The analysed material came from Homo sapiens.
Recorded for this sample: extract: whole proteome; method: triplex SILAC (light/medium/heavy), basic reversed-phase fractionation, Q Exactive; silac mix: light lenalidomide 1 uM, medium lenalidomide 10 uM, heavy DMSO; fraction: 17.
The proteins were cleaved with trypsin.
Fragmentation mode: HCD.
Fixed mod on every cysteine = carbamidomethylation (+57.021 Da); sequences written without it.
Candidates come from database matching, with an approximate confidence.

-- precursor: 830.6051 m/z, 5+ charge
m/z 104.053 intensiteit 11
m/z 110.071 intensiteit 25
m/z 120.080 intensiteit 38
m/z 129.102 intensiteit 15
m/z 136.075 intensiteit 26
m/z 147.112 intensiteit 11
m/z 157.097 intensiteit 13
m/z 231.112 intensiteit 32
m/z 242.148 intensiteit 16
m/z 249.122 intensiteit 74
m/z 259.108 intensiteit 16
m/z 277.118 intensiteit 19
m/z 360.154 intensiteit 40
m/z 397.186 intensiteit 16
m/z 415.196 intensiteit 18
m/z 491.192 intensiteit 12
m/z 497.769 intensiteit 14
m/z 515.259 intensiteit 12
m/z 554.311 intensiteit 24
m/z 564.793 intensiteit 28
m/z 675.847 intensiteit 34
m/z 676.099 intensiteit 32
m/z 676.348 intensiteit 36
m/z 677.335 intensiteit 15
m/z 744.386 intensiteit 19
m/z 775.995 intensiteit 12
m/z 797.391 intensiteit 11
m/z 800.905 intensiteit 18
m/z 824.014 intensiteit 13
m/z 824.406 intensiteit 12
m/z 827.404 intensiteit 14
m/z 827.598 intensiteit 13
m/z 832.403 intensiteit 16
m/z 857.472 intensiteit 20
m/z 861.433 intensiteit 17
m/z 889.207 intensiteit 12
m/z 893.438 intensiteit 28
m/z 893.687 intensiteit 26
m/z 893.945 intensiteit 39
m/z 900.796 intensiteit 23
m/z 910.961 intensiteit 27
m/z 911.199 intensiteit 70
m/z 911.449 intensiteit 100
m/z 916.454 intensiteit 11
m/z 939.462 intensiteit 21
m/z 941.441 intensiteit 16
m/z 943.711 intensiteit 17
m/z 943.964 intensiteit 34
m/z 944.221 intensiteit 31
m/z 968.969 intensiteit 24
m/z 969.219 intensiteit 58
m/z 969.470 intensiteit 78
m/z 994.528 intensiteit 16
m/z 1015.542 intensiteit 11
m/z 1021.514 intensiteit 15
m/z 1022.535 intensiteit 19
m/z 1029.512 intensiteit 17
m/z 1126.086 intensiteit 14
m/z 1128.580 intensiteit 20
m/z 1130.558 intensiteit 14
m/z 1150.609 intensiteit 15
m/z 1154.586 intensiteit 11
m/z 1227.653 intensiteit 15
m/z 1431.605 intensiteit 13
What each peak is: 147.11: y1 +K | 744.39: y6 | 857.47: y7 +L | 994.53: y8 +H | 497.77: y8^2 | 554.31: y9^2 +L | 900.80: y23^3 | 277.12: b2 +EF | 129.10: y1-H2O | 259.11: b2-H2O | 360.15: b3-H2O | 491.19: b4-H2O | 1431.61: b12-H2O | 249.12: a2 | 104.05: immonium M | 110.07: immonium H | 120.08: immonium F | 136.08: immonium Y
Top candidate: EFTMAEIEHFVDPSEKDHPKFQNVADLHLYLYSAK, probability 60%
Measured neutral mass: 4147.989 Da